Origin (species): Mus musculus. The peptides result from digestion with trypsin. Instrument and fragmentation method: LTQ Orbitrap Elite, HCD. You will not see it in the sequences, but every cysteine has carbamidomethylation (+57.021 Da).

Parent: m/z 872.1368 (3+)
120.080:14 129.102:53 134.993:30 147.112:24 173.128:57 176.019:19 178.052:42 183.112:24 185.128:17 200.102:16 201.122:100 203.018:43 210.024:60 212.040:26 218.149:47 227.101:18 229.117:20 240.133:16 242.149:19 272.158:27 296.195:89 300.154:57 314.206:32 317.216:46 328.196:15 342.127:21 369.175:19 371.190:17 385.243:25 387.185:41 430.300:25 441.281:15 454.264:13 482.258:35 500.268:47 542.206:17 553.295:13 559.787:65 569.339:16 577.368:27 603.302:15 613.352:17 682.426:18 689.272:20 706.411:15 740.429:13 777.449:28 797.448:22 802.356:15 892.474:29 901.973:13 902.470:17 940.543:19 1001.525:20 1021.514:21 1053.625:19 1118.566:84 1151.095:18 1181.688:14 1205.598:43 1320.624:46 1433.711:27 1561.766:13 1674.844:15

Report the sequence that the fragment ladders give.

Precursor m/z 872.1368, charge 3+, neutral mass 2613.389 Da.

y ladder as read from the C-terminus, with water plus a proton (19.018) as the base:
y1 147.112: +128.094 = K
y2 218.149: +71.037 = A
y3 317.216: +99.067 = V
y4 430.300: +113.084 = L/I
y5 577.368: +147.068 = F
y6 706.411: +129.043 = E
y7 777.449: +71.038 = A
y8 892.474: +115.025 = D
y9 1021.514: +129.040 = E
y10 1118.566: +97.052 = P
y11 1205.598: +87.032 = S
y12 1320.624: +115.026 = D
y13 1433.711: +113.087 = L/I
y14 1561.766: +128.055 = Q
y15 1674.844: +113.078 = L/I
From the last y ion to the whole peptide (MH+): 939.55 = residues left unassigned

b series (read from the N-terminus; start 1.007, a proton):
b2 201.122: +200.115 = a gap, perhaps L/I + S, or T + V
b3 314.206: +113.084 = L/I
b4 385.243: +71.037 = A
b5 500.268: +115.025 = D
b6 613.352: +113.084 = L/I
b? 940.543: +327.191 = residues left unassigned
b? 1053.625: +113.082 = L/I
b? 1181.688: +128.063 = Q

The steps fix {200.115}LADL{327.191}LQLDSPEDAEFLVAK, where a mass stands for residues that they leave open. I and L are not distinguished.

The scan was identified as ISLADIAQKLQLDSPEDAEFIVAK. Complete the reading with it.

IS accounts for the 200.115 gap (calc. 200.116).
AQK accounts for the 327.191 gap (calc. 327.191).
Total: 2613.390 Da calculated, 2613.389 Da from the precursor.

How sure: high
Ions assigned: 147.112 y(1) | 218.149 y(2) | 317.216 y(3) | 430.300 y(4) | 577.368 y(5) | 706.411 y(6) | 777.449 y(7) | 892.474 y(8) | 1021.514 y(9) | 1118.566 y(10) | 559.787 y(10) 2+ | 1205.598 y(11) | 603.302 y(11) 2+ | 1320.624 y(12) | 1433.711 y(13) | 1561.766 y(14) | 1674.844 y(15) | 901.973 y(16) 2+ | 1001.525 y(18) 2+ | 1151.095 y(21) 2+ | 201.122 b(2) | 314.206 b(3) | 385.243 b(4) | 500.268 b(5) | 613.352 b(6) | 940.543 b(9) | 1053.625 b(10) | 1181.688 b(11) | 797.448 b(15) 2+ | 129.102 y(1)-H2O | 183.112 b(2)-H2O | 296.195 b(3)-H2O | 482.258 b(5)-H2O | 173.128 a(2) | 185.128 int. LA | 200.102 int. AQ | 227.101 int. PE | 229.117 int. DI | 242.149 int. LQ | 272.158 int. SLA | 300.154 int. LAD | 328.196 int. AQK | 342.127 int. PED | 371.190 int. ADIA | 387.185 int. SLAD | 441.281 int. IAQK | 542.206 int. PEDAE | 689.272 int. PEDAEF | 120.080 imm. F | 902.470 y(16) 2+ M+1